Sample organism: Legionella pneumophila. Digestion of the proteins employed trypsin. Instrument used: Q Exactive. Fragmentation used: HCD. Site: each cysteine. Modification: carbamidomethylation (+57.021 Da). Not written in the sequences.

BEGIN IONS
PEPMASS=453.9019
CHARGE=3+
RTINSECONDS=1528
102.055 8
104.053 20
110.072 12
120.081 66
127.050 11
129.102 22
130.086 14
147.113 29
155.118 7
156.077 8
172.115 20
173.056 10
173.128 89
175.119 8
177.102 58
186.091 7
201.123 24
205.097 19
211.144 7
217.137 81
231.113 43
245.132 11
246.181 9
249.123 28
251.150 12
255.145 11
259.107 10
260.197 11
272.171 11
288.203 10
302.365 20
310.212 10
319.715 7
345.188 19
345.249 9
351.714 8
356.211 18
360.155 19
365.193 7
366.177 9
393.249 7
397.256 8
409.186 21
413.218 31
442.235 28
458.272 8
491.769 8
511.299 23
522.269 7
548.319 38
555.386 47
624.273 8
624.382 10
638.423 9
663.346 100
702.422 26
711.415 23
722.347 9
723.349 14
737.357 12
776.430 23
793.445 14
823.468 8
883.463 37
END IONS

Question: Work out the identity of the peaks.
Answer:
102.055 → a1
110.072 → H immonium
120.081 → F immonium
129.102 → y1-18
130.086 → y1-17
147.113 → y1
249.123 → a2
259.107 → b2-18
260.197 → y2
356.211 → y6^2+
360.155 → b3-18
365.193 → int. LNH
397.256 → y3
442.235 → y8^2+
491.769 → y9^2+
511.299 → y4
624.382 → y5
711.415 → y6
883.463 → y8

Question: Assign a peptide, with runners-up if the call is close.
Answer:
1) EFTVGDSLNHIK, 99%

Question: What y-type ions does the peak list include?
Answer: y1, y2, y3, y4, y5, y6, y8 and y9.